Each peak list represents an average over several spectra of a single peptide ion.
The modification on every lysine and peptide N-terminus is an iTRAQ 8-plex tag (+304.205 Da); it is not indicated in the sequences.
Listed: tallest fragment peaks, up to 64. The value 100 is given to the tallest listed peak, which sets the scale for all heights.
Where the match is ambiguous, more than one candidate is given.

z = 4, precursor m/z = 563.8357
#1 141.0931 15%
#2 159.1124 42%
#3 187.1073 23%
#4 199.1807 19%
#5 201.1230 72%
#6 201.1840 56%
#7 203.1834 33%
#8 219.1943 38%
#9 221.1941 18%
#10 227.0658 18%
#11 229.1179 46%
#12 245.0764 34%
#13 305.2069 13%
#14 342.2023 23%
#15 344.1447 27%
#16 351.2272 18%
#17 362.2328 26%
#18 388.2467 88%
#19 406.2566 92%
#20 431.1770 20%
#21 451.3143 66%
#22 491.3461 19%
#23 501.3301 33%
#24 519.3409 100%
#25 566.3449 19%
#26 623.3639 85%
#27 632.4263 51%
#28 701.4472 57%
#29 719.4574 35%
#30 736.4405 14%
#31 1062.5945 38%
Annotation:
  451.31 y1
  566.34 y2
  623.36 y3
  736.44 y4
  406.26 b1
  519.34 b2
  632.43 b3
  719.46 b4
  1062.59 b7
  501.33 b2-H2O
  701.45 b4-H2O
  491.35 a2
  159.11 int SV-CO
  187.11 int SV
  201.12 int LS
  227.07 int ED-H2O
  229.12 int VE
  245.08 int ED
  342.20 int DII
  344.14 int VED
  431.18 int SVED
  305.21 cleaved tag
Putative IDs:
* TILSVEDIIDLIGDK - 0.99
Molecular formula: C87[13C]14H174N22[15N]2O32
Bonds covered: 9 of 14
Organism: Arabidopsis thaliana
Residues the ladder does not order: V5-D7, I8-L11

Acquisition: The sample material stems from Arabidopsis thaliana. Fragmentation mode: HCD.